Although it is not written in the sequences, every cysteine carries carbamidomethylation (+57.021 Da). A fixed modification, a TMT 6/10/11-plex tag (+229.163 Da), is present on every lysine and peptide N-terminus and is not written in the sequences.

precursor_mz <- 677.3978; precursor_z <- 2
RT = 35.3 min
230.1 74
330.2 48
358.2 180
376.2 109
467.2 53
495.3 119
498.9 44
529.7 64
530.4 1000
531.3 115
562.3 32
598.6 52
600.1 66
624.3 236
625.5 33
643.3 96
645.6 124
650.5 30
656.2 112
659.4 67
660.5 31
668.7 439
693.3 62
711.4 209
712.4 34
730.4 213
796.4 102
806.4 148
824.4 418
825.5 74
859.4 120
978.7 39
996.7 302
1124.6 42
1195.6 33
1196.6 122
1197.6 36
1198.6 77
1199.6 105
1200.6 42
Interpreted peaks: 376.2 [y1+], 530.4 [y3+], 643.3 [y4+], 730.4 [y5+], 859.4 [y6+], 996.7 [y7+], 498.9 [y7++], 358.2 [b1+], 495.3 [b2+], 624.3 [b3+], 711.4 [b4+], 824.4 [b5+], 693.3 [b4-H2O+], 806.4 [b5-H2O+], 330.2 [a1+], 467.2 [a2+], 796.4 [a5+], 668.7 [prec-H2O++], 531.3 [y3+ isotope], 825.5 [b5+ isotope]
Top candidate: QHESIPGK (confidence 99%)
Chemical formula: C54[13C]8H102N14[15N]2O17 | Calculated monoisotopic mass: 1352.7818 Da | Intensity explained: 77% | Bond coverage: 6 of 7

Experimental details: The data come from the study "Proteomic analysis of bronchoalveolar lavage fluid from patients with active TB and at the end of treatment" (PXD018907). This sample is of Homo sapiens origin. Conditions of this sample: material: bronchoalveolar lavage fluid supernatant; mixed groups: active TB pretreatment and end of treatment in one TMT set; extract: albumin and IgG depleted, C18 StageTip fractionated peptides; fraction: fraction 3. The sample was digested using trypsin. Fragmentation: CID; instrument: Orbitrap Fusion Lumos. Fragment m/z values are accurate only to about 0.5.